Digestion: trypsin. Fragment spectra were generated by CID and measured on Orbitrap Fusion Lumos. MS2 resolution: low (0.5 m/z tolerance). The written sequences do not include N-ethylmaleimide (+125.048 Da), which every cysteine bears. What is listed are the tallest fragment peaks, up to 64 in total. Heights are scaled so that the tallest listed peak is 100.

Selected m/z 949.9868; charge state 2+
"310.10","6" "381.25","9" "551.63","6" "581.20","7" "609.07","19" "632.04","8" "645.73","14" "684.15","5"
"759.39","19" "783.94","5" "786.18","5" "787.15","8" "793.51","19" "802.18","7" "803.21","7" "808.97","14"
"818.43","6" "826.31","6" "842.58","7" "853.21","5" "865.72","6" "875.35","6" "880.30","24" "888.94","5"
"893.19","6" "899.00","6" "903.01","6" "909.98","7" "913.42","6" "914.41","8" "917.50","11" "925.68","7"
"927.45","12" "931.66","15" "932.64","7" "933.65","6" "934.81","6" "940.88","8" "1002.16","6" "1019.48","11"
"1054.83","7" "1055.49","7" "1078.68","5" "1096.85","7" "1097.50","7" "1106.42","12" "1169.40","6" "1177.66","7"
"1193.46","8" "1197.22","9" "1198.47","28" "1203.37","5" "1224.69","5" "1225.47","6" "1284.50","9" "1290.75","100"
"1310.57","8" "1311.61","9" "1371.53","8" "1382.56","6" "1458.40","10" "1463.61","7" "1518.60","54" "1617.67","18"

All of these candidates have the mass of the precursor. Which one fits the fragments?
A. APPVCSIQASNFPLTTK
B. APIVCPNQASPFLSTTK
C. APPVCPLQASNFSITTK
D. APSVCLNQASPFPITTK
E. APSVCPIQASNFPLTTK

APIVCPNQASPFLSTTK (B). Matched b and y ions: 5 for A, 17 for B, 7 for C, 6 for D and 5 for E.

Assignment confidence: confident, 99%
Fragment assignments:
381.25: b_4
581.20: a_5
609.07: b_5
645.73: y_12(2+)
793.51: y_7
802.18: b_7-H2O
880.30: y_8
914.41: y_16(2+)
940.88: precursor-H2O(2+)
1019.48: b_9
1106.42: b_10
1193.46: y_11
1203.37: b_11
1290.75: y_12
1463.61: b_13
1518.60: y_13
1617.67: y_14